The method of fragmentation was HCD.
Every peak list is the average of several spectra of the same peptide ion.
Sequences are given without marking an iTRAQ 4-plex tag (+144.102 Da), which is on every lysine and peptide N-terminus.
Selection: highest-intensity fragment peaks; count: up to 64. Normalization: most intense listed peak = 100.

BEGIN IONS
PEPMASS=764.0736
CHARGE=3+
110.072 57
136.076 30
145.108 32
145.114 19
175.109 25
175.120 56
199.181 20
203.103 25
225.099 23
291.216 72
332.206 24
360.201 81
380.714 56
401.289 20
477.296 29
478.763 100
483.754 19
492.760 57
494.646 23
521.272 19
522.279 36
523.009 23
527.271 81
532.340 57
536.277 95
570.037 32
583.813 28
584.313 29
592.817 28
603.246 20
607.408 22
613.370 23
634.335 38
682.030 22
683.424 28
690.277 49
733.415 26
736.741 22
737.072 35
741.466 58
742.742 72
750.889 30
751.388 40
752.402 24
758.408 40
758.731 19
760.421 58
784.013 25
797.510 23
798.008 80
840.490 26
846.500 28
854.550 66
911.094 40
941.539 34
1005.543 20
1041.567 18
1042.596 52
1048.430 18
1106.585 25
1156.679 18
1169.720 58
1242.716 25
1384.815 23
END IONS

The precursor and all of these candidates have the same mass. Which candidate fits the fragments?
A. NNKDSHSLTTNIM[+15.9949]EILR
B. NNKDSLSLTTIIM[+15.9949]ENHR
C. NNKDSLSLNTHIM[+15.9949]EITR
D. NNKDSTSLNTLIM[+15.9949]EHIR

A, sequence NNKDSHSLTTNIM[+15.9949]EILR. Count the b and y ions that match: 10 for A, 3 for B, 3 for C and 3 for D.

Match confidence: very strong, 99%
Peaks accounted for: 536.277 b(7)^2+, 527.271 b(7)-H2O^2+, 742.742 prec-CH4SO^3+, 760.421 b(4), 492.760 b(6)^2+, 110.072 immonium H, 175.120 y(1), 380.714 b(4)^2+, 1042.596 y(9)-CH4SO, 751.388 b(11)^2+ M+1, 758.408 prec-NH3^3+, 634.335 b(9)-H2O^2+, 941.539 y(8)-CH4SO, 145.108 cleaved tag, 750.889 b(11)^2+, 584.313 b(8)-H2O^2+ M+1, 583.813 b(8)-H2O^2+, 592.817 b(8)^2+, 840.490 y(7)-CH4SO, 1242.716 y(11)-CH4SO, 1106.585 y(9), 613.370 y(5)-CH4SO, 1005.543 y(8), 401.289 y(3), 483.754 b(6)-H2O^2+, 758.731 prec-NH3^3+ M+1